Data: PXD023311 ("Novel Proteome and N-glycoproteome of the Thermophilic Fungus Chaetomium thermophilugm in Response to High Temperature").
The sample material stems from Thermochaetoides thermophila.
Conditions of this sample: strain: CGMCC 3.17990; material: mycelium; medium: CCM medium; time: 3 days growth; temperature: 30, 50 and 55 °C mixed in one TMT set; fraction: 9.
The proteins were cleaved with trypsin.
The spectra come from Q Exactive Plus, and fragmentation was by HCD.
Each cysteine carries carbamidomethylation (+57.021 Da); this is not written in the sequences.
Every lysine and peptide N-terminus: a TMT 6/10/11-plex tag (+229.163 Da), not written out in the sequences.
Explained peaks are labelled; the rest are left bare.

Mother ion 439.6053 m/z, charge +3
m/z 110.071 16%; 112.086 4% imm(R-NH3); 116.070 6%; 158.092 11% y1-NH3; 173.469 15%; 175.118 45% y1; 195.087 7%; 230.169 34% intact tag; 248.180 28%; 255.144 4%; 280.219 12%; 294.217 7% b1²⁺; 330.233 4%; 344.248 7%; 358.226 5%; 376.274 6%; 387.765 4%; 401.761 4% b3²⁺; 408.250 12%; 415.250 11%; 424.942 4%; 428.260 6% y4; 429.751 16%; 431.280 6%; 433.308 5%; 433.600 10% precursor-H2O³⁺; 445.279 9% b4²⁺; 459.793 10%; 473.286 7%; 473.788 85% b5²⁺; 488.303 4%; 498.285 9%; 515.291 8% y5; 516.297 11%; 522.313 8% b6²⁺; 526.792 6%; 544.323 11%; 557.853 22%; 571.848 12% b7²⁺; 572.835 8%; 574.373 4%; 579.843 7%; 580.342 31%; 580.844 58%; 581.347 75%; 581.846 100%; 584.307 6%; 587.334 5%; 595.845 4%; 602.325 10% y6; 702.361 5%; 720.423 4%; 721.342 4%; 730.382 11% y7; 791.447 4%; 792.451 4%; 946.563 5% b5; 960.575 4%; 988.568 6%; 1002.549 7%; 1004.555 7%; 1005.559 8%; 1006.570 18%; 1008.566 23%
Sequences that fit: {"KQSSGPVR": "99%"}
Modifications: only the fixed ones | Molecular formula: C51[13C]8H103N15[15N]2O16 | Share of listed intensity explained: 30% | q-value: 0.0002 | Neutral mass: 1315.794 Da